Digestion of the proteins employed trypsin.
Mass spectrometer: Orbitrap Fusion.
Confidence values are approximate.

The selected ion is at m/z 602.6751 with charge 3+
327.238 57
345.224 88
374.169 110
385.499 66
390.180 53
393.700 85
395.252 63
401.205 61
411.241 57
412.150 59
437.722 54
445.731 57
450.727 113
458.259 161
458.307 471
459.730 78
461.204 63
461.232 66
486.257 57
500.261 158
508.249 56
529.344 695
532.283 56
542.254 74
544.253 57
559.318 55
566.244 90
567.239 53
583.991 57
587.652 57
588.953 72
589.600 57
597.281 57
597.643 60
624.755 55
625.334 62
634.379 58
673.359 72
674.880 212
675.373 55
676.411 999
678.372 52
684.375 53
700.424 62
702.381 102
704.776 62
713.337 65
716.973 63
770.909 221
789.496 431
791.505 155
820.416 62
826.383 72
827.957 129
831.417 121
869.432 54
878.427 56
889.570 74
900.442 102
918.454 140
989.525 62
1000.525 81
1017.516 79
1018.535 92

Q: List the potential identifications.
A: SKEIPFESVLFALGIR
How sure: 99%
Other candidates: none found

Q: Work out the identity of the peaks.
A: 345.22 y3, 374.17 internal-PFE, 395.25 y7^2+, 450.73 b8-18^2+, 458.26 b4, 458.31 y4, 459.73 b8^2+, 461.20 internal-PFES, 500.26 b9-18^2+, 529.34 y5, 674.88 y12^2+, 676.41 y6, 684.38 b6-18, 702.38 b6, 789.50 y7, 831.42 b7, 900.44 b8-18, 918.45 b8, 989.53 a9, 1017.52 b9

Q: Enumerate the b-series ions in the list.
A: b4, b6, b7, b8 and b9.

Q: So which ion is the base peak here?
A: Peak m/z 676.411 -> y6: the last 6 residues (FALGIR), charge 1+.

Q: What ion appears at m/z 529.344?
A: Ion: y5. m/z: 529.344. Corresponds to the last 5 residues (ALGIR), charge 1+.

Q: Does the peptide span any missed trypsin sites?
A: Missed after K2; count 1.